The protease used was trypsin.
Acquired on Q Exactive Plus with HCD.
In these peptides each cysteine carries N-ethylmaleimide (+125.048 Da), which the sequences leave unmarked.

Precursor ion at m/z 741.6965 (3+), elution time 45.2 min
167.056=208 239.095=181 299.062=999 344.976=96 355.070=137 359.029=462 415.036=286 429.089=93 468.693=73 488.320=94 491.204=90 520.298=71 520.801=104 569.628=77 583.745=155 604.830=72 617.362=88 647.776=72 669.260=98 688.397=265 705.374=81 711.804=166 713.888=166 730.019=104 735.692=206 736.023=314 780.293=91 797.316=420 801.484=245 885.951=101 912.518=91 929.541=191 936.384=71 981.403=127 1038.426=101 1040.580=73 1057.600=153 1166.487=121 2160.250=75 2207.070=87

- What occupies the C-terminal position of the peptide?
  The residue is lysine (K).

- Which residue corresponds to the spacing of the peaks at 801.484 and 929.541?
  The distance between the peaks is 128.057, which fits the residue mass of glutamine (Q), 128.059.

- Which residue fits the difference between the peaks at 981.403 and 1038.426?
  The gap comes to 57.023. The residue that fits is glycine (G), residue mass 57.021.

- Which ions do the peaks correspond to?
  y4 (488.320), b9++ (491.204), y9-H2O++ (520.298), b11++ (583.745), y5 (617.362), b12++ (647.776), b6 (669.260), y6 (688.397), y13-NH3++ (705.374), b13++ (711.804), y13++ (713.888), p-H2O+++ (735.692), p-NH3+++ (736.023), b7-NH3 (780.293), b7 (797.316), y7 (801.484), y16++ (885.951), y8-NH3 (912.518), y8 (929.541), b9 (981.403), b10 (1038.426), y9-NH3 (1040.580), y9 (1057.600), b11 (1166.487)

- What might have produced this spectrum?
  SNNHTDQPSGQQQLAENVKK, almost certain

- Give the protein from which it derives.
  Fragile X messenger ribonucleoprotein 1 homolog (Fmr1, Q9NFU0), residues 657 to 676.

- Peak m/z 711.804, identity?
  Peak at m/z 711.804, assigned b13++: the first 13 residues (SNNHTDQPSGQQQ), charge 2+.

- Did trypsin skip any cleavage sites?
  Missed cleavage count: 1; located after K19.

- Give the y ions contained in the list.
  y4, y5, y6, y7, y8, y9, y13 and y16.